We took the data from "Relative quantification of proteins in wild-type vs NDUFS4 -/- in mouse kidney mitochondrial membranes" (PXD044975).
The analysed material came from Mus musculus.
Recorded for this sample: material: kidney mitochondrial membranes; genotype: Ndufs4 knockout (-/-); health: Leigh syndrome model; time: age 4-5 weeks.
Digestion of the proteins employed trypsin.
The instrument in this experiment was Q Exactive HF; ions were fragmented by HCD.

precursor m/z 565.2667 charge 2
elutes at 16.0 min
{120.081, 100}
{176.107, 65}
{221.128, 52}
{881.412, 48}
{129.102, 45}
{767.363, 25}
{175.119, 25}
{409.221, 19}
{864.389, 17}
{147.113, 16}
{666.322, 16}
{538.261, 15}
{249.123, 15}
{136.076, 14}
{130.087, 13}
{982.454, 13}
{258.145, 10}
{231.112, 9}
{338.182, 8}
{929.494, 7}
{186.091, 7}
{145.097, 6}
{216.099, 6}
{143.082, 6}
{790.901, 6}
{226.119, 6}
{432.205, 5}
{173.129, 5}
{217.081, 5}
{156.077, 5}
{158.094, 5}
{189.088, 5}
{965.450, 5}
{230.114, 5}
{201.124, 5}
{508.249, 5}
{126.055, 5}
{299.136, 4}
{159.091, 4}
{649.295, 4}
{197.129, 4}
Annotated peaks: 120.081 -> Imm-F, 136.076 -> Imm-Y, 158.094 -> y1-NH3+, 175.119 -> y1+, 216.099 -> int TN, 221.128 -> a2+, 230.114 -> int TQ, 231.112 -> b2-H2O+, 249.123 -> b2+, 338.182 -> y2+, 409.221 -> y3+, 432.205 -> y7-H2O++, 538.261 -> y4+, 649.295 -> y5-NH3+, 666.322 -> y5+, 767.363 -> y6+, 864.389 -> y7-NH3+, 881.412 -> y7+, 982.454 -> y8+
Top candidate: FTNTQEAYR
Probability correct: 99%
Other possibilities: -
PTMs: none
Molecular formula: C49H72N14O17
Calculated mass: 1128.5200 Da
Precursor error: -1.0 ppm
Intensity explained: 63%
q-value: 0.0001
Cleavage: one end was not made by the enzyme